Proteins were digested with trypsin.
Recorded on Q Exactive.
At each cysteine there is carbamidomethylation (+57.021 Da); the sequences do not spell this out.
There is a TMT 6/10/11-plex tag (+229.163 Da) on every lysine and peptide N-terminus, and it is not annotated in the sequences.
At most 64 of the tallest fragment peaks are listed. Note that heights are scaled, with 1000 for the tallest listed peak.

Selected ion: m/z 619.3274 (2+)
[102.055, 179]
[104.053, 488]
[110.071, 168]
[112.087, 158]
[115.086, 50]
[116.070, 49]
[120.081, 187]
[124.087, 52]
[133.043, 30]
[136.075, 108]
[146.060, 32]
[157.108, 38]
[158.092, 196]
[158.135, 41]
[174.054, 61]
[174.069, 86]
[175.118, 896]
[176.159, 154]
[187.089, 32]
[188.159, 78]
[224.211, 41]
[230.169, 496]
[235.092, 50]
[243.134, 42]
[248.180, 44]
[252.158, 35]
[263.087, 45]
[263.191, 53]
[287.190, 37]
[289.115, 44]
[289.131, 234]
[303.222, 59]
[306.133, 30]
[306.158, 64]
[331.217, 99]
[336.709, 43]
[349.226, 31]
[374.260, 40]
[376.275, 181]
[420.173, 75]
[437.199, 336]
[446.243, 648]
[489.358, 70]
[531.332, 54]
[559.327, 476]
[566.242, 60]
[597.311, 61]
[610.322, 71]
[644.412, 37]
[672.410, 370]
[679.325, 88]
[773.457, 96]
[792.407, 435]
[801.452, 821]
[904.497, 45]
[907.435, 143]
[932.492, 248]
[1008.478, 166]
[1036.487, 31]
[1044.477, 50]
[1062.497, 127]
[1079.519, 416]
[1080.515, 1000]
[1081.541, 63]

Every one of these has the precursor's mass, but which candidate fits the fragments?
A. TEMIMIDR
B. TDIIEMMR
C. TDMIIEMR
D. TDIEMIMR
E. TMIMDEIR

B, i.e. TDIIEMMR. Matching b and y ions: 3 for A, 13 for B, 7 for C, 9 for D and 3 for E.

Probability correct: 99%
Identified fragments:
175.118 → y1
801.452 → b5
446.243 → b2
230.169 → cleaved tag
104.053 → immonium M
559.327 → b3
792.407 → y6
672.410 → b4
437.199 → y3
932.492 → b6
289.131 → y2-NH3
158.092 → y1-NH3
102.055 → immonium E
112.087 → immonium R-NH3
907.435 → y7
331.217 → b1
773.457 → a5
679.325 → y5
420.173 → y3-NH3
610.322 → prec-H2O²⁺
306.158 → y2
566.242 → y4
303.222 → a1
531.332 → a3
235.092 → internal MM-CO
904.497 → a6
263.087 → internal MM
243.134 → internal IE
157.108 → y1-H2O
644.412 → a4